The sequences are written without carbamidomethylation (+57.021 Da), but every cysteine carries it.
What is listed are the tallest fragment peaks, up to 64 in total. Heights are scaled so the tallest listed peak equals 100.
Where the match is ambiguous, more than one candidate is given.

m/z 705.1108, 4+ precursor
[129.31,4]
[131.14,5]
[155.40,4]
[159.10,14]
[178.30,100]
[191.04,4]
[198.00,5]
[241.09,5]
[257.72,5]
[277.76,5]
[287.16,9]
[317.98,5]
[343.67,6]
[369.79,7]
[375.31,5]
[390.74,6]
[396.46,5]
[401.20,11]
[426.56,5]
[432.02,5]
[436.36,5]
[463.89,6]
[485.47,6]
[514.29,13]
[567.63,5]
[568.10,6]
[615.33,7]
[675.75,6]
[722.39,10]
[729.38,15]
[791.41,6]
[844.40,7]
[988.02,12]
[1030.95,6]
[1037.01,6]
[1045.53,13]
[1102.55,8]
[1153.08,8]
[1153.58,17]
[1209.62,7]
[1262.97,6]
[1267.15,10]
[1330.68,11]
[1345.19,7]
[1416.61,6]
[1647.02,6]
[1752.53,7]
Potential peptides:
1. NQPIYIQYSNHKELKTDNTLNQR 90%
Precursor mass error: -2.3 ppm | Explained intensity: 39% | Cleavages seen: 9 of 22 | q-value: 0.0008 | Protein's organism: Homo sapiens | Neutral mass: 2816.414 Da | Residues whose order the peaks leave open: N1-I6, Q7-H11, K12-T16
Annotation: 159.10: z1 | 287.16: z2 | 401.20: z3 | 514.29: z4 | 615.33: z5 | 722.39: z12++ | 729.38: z6 | 844.40: z7 | 988.02: c16++ | 1037.01: z17++ | 1045.53: c17++ | 1102.55: c18++ | 1153.08: c19++ | 1153.58: c19++ iso1 | 1209.62: c20++ | 1330.68: c22++

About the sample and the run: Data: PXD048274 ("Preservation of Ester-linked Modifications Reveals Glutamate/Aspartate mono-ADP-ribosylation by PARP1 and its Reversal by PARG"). This sample is of Homo sapiens origin. Digestion enzyme: trypsin. Instrument used: Orbitrap Fusion Lumos. Fragmentation used: ETD.